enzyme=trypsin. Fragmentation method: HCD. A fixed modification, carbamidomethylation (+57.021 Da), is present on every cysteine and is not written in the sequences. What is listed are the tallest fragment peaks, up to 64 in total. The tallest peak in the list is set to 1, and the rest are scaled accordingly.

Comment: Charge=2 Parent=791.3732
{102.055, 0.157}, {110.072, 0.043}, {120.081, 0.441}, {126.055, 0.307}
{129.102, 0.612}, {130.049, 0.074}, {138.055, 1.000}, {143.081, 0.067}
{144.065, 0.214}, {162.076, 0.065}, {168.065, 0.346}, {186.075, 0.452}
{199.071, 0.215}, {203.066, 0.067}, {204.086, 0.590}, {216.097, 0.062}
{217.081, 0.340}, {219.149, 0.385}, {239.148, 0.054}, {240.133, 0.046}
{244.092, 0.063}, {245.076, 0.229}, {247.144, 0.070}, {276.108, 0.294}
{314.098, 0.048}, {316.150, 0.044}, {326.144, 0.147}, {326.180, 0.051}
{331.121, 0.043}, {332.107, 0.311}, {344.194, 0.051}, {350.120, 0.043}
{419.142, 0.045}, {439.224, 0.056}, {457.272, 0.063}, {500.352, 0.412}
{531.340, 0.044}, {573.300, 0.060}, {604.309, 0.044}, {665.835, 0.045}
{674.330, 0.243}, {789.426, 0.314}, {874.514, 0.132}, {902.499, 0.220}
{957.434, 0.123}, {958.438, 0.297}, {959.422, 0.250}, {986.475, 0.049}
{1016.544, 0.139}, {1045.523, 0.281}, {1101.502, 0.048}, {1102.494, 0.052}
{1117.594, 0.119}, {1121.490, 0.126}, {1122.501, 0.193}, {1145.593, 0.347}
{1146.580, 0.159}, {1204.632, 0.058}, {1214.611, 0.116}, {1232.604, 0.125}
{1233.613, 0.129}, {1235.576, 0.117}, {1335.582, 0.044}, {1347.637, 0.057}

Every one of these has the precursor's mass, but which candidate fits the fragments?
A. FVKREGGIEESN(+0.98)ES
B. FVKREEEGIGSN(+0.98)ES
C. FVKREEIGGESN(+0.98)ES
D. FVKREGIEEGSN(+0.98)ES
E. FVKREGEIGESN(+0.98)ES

Choose C, FVKREEIGGESN(+0.98)ES. Counting the matched b and y ions gives 10 for A, 10 for B, 12 for C, 9 for D and 10 for E.

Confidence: 98%
Fragment ions: y3 = 350.120, y12 = 1335.582, b2 = 247.144, b4 = 531.340, b6 = 789.426, b7 = 902.499, b9 = 1016.544, b10 = 1145.593, b10^2 = 573.300, b11 = 1232.604, b12 = 1347.637, b12^2 = 674.330, y2-H2O = 217.081, y3-H2O = 332.107, y4-H2O = 419.142, b11-H2O = 1214.611, a2 = 219.149, a7 = 874.514, a10 = 1117.594, a11 = 1204.632, int GGE = 244.092, imm(E) = 102.055, imm(F) = 120.081, b11 iso1 = 1233.613